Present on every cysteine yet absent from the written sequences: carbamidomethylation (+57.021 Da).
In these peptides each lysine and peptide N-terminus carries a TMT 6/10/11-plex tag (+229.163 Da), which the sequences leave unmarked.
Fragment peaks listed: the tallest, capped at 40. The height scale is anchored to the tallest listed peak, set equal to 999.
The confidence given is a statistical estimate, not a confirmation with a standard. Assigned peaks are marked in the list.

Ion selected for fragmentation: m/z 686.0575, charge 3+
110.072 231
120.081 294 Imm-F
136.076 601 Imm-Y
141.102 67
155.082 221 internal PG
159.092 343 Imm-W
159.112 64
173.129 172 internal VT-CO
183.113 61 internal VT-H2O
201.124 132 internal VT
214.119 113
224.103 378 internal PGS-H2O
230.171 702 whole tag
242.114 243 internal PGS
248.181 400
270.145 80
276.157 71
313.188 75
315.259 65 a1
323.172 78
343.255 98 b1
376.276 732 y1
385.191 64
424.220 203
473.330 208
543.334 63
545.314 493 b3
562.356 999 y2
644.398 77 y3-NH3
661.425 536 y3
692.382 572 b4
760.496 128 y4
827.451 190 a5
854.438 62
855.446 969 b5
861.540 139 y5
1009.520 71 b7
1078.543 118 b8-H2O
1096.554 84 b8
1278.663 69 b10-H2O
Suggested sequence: ISDFYPGSVTVVWK, probability 99%
Modifications: only the fixed ones
Calculated monoisotopic mass: 2055.1447 Da
Error: +2.9 ppm
Intensity explained: 83%
Cleavages seen: 11 of 13
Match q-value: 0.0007
Precursor neutral mass: 2055.151 Da
Peptide ends: one end was not made by the enzyme

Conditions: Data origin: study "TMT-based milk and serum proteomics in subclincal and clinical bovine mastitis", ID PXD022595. The biological material was derived from Bos taurus. Naturally occurring bovine mastitis was studied by quantifying milk and serum proteome changes in healthy cows, cows with subclinical mastitis and cows with clinical mastitis. Samples from individual cows were TMT sixplex labelled together with a pooled internal standard and analysed by shotgun LC-MS/MS; these runs are the serum sets. Experimental condition: material: serum. Enzyme used for proteolysis: trypsin. The mass spectrometer was Q Exactive.